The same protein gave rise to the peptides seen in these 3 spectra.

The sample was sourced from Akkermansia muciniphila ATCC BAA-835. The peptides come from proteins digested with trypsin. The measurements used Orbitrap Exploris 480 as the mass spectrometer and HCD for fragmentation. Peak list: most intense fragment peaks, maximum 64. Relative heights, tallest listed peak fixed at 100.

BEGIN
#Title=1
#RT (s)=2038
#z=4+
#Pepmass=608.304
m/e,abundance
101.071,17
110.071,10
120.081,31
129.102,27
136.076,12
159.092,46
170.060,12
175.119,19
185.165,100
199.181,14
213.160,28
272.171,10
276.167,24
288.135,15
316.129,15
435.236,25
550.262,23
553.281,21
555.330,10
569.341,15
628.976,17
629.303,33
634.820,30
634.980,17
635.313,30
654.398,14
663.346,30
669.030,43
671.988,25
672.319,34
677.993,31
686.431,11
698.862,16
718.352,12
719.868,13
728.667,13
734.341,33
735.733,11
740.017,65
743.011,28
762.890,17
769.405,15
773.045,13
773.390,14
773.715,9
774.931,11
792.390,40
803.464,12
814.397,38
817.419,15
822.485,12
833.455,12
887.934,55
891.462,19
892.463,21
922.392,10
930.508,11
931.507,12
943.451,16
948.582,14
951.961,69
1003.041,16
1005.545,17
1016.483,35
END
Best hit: LVWEQFCQKYSGRLSAEETR
Est. probability: 0.99
Could also be: none found
Peak labels: 175.119 y1; 276.167 y2; 553.281 y10++; 634.820 y11++; 698.862 y12++; 762.890 y13++; 814.397 y14++; 887.934 y15++; 951.961 y16++; 634.980 y16+++; 1016.483 y17++; 677.993 y17+++; 740.017 y18+++; 773.045 y19+++; 213.160 b2; 943.451 y16-NH3++; 185.165 a2; 288.135 int. WE-CO; 316.129 int. WE; 101.071 immonium Q; 120.081 immonium F; 136.076 immonium Y; 159.092 immonium W; 635.313 y16+++ isotope
Probably co-isolated: EAQKNFVLVELDYPR (3+), giving 272.171 y2; 435.236 y3; 550.262 y4; 663.346 y5; 718.352 b6; 792.390 y6; 817.419 b7; 891.462 y7; 930.508 b8

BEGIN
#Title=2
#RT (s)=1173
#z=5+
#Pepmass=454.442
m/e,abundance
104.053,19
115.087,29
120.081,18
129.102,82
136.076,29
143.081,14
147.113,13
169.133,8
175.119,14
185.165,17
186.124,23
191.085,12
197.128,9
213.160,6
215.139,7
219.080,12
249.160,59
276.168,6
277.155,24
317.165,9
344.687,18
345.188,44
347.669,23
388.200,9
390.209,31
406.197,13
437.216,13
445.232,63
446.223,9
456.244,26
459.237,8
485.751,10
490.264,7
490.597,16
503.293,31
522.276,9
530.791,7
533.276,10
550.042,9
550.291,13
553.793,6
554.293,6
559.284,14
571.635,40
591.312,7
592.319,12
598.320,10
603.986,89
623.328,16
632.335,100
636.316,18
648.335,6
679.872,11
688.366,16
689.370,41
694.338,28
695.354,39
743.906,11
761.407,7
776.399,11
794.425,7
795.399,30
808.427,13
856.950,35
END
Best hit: AAGKMPPEQLKFHEELMRR
Est. probability: 0.99
Could also be: none found
Peak labels: 175.119 y1; 485.751 y7++; 559.284 y8++; 623.328 y9++; 679.872 y10++; 743.906 y11++; 808.427 y12++; 856.950 y13++; 571.635 y13+++; 603.986 y14+++; 143.081 b2; 459.237 b5; 522.276 b14+++; 445.232 y3-NH3; 636.316 b7-NH3; 115.087 a2; 317.165 int. GKM; 388.200 int. AGKM; 104.053 immonium M; 120.081 immonium F
Probably co-isolated: LYELGGTR (2+), giving 276.168 y2; 277.155 b2; 390.209 y4; 406.197 b3; 503.293 y5; 632.335 y6; 795.399 y7

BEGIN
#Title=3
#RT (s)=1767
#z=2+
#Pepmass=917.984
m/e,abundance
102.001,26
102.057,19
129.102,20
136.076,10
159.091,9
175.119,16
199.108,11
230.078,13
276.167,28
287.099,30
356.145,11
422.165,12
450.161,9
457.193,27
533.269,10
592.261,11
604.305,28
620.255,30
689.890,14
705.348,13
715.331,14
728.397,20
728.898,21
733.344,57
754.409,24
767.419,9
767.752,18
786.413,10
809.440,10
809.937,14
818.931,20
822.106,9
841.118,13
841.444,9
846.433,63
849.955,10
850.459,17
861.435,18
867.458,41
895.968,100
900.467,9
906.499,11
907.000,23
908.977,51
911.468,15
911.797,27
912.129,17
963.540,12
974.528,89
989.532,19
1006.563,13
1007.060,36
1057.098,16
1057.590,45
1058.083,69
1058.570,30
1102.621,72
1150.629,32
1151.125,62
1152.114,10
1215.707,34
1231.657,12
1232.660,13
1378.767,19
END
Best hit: TPEEYLKKLEAAGETR
Est. probability: 0.99
Could also be: none found
Peak labels: 175.119 y1; 276.167 y2; 533.269 y5; 604.305 y6; 846.433 y8; 974.528 y9; 1215.707 y11; 1378.767 y12; 689.890 y12++; 754.409 y13++; 818.931 y14++; 867.458 y15++; 199.108 b2; 457.193 b4; 620.255 b5; 733.344 b6; 861.435 b7; 989.532 b8; 1102.621 b9; 1231.657 b10; 715.331 b6-H2O; 592.261 a5; 705.348 a6; 908.977 precursor-H2O++; 356.145 int. PEE; 102.057 immonium E; 136.076 immonium Y; 1232.660 b10 isotope

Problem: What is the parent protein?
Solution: Thioredoxin domain (Amuc_1841, B2UN47).

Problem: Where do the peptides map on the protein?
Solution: AAGKMPPEQLKFHEELMRR (89-107), TPEEYLKKLEAAGETR (135-150), LVWEQFCQKYSGRLSAEETR (220-239).

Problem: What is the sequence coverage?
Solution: Coverage: 55 of 314 residues, 18%.